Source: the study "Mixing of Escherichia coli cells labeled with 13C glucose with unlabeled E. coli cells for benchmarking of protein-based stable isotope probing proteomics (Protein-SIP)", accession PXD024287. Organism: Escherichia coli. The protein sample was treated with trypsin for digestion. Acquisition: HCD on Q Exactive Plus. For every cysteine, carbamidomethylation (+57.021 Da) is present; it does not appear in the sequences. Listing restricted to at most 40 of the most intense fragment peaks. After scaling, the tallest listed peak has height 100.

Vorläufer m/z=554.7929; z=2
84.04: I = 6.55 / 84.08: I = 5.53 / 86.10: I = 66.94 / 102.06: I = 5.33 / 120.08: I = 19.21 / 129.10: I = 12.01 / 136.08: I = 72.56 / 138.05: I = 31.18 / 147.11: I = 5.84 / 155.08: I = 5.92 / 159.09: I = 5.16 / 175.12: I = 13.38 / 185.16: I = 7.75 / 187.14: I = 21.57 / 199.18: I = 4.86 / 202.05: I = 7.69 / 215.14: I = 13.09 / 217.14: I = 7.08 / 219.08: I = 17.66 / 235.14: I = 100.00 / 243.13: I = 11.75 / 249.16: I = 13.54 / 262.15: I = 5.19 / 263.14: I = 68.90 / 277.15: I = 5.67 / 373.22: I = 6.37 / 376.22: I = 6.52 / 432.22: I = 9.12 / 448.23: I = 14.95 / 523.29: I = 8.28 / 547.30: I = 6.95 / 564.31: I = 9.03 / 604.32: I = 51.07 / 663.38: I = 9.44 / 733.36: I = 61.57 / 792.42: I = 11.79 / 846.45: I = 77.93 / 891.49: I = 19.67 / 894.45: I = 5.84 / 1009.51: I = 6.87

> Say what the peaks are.
175.12 y1 +R; 262.15 y2 +S; 448.23 y3 +W; 547.30 y4 +V; 604.32 y5 +G; 733.36 y6 +E; 846.45 y7 +I; 1009.51 y8 +Y; 263.14 b2 +VY; 376.22 b3 +I; 235.14 a2; 215.14 IE-CO internal; 243.13 IE internal; 249.16 YI-CO internal; 277.15 YI internal; 84.04 Imm-E-H2O; 86.10 Imm-L/I; 102.06 Imm-E; 136.08 Imm-Y; 159.09 Imm-W

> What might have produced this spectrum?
{"VYIEGVWSR": "99%"}
Another precursor seems to contribute: AM(ox)VEVFLER [z=2] - 219.08 b2; 564.31 y4; 663.38 y5; 792.42 y6; 891.49 y7